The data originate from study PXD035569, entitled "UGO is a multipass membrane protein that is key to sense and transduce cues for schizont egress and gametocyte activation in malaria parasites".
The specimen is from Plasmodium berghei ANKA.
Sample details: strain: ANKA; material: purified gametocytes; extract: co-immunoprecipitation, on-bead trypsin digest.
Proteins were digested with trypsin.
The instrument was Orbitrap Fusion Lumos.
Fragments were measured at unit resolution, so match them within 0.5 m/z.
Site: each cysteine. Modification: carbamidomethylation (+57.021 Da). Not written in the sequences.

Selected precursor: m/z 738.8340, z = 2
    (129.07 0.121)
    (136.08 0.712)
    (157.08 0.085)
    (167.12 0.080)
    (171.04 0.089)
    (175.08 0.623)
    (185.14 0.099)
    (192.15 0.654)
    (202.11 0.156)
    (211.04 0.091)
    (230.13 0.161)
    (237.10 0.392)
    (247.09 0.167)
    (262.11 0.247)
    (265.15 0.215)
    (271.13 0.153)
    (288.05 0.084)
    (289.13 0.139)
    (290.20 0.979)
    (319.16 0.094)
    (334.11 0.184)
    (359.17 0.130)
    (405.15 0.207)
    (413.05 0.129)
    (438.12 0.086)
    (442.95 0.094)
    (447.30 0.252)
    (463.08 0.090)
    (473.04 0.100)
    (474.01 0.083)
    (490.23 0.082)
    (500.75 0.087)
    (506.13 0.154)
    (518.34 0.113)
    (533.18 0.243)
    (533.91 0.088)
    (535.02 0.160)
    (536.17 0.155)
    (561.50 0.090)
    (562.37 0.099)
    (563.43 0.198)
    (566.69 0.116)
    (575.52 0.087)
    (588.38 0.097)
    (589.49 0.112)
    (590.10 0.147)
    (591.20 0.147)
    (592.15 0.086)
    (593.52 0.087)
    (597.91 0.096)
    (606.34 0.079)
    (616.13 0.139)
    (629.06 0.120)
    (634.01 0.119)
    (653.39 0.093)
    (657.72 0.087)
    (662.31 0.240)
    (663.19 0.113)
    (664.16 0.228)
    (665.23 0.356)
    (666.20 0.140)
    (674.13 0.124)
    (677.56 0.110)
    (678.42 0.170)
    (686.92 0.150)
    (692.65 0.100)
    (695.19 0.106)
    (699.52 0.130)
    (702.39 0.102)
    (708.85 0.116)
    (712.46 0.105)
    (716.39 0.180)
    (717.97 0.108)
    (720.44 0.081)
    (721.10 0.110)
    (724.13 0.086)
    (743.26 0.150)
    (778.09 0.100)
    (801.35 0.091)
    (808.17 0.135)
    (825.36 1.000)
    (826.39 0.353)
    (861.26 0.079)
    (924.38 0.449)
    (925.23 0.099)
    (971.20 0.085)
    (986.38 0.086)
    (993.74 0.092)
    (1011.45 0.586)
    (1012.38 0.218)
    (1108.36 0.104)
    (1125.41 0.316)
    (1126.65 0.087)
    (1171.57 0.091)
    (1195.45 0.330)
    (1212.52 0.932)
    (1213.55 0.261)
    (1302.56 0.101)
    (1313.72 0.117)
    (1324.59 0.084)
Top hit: YTSNSVYEKDDR
Match probability: 0.99
Modified residues: none; Chemical formula: C62H93N17O25; Calculated monoisotopic mass: 1475.6529 Da; Precursor error: +0.4 ppm; Explained intensity: 44%; Cleavages seen: 11 of 11; Source protein: guanylate cyclase (PBANKA_0910300, A0A509ALT1); Species: Plasmodium berghei; Observed mass: 1475.653 Da
Assignments:
y1-H2O	157.08
y1	175.08
a2	237.10
b2-H2O	247.09
b2	265.15
y2	290.20
b3-H2O	334.11
y3	405.15
a4	438.12
y4	533.18
y9²⁺	563.43
y5	662.31
y5 M+1	663.19
y6	825.36
y6 M+1	826.39
y7	924.38
y7 M+1	925.23
y8	1011.45
y8 M+1	1012.38
y9	1125.41
y10	1212.52
y10 M+1	1213.55
b11	1302.56
y11	1313.72